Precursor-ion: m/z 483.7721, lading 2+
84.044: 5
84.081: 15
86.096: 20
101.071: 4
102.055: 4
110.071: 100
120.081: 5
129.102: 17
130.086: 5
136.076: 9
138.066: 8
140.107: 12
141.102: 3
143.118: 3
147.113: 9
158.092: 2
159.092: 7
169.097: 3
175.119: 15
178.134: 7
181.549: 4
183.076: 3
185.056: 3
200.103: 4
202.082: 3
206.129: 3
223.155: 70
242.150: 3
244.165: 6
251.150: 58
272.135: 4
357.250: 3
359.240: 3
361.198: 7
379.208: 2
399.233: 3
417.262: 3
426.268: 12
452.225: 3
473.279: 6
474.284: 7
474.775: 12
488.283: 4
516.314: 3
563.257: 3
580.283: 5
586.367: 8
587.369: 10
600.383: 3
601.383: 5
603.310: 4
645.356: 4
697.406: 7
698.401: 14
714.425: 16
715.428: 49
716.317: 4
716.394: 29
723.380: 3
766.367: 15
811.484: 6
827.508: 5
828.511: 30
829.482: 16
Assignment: HLLDEK(prop)R
How sure: 90%
Modified residues: propionylation on K6 | Calculated monoisotopic mass: 965.5294 Da | Error: +0.2 ppm | Intensity explained: 46% | Organism: Homo sapiens | Stretches of unproven order: none
Matched peaks:
84.044 E-H2O immonium
86.096 L/I immonium
102.055 E immonium
110.071 H immonium
158.092 y1-NH3
175.119 y1
223.155 a2
251.150 b2
359.240 y2
488.283 y3
603.310 y4
716.394 y5
829.482 y6

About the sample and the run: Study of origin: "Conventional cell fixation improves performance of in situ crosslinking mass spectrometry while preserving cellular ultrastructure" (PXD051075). Species in the dataset: Escherichia coli and Homo sapiens. Sample conditions: strain: A549; material: cells; treatment: 4% formaldehyde fixation; dose: 1 mM labeling reagent; time: 30 min labeling; medium: Ham's F-12K with 10% FBS. Cleaved with trypsin. The instrument was Orbitrap Eclipse, and the fragmentation method was HCD.